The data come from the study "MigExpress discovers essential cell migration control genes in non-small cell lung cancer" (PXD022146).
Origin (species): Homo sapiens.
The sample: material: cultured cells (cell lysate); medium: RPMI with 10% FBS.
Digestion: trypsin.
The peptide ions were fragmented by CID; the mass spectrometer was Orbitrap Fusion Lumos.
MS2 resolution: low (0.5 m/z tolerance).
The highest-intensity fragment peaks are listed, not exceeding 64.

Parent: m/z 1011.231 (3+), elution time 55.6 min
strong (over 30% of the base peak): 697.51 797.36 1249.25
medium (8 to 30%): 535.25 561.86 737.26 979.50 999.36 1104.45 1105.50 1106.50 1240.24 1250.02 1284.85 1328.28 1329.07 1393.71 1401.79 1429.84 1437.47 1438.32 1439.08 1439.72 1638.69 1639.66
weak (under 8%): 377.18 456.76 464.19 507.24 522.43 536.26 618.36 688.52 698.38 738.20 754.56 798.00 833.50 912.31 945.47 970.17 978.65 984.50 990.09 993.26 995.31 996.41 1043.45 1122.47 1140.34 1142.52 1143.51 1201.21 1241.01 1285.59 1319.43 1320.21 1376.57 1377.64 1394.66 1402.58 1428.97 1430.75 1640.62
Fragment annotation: 1122.47 (y10); 561.86 (y10 2+); 618.36 (y11 2+); 1393.71 (y13); 697.51 (y13 2+); 945.47 (y17 2+); 1249.25 (y23 2+); 1284.85 (y24 2+); 1328.28 (y25 2+); 377.18 (b1); 464.19 (b2); 535.25 (b3); 1043.45 (b8); 1142.52 (b9); 1376.57 (b11); 1638.69 (b13); 737.26 (y6-NH3); 1104.45 (y10-H2O); 1105.50 (y10-NH3); 1240.24 (y23-H2O 2+); 912.31 (b7-H2O); 507.24 (a3); 536.26 (b3 isotope); 738.20 (y6-NH3 isotope); 1106.50 (y10-NH3 isotope); 1143.51 (b9 isotope); 1377.64 (b11 isotope); 1394.66 (y13 isotope); 1639.66 (b13 isotope)
Best hit: (tmt)-FSAPPNSLVSFFDASLPGTLPVLNRR
Probability correct: 0.90
Mods: a TMT 6/10/11-plex tag on the N-terminus
Calculated mass: 3030.6494 Da
Backbone bonds with an ion: 9 of 25
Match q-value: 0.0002
Neutral mass: 3030.671 Da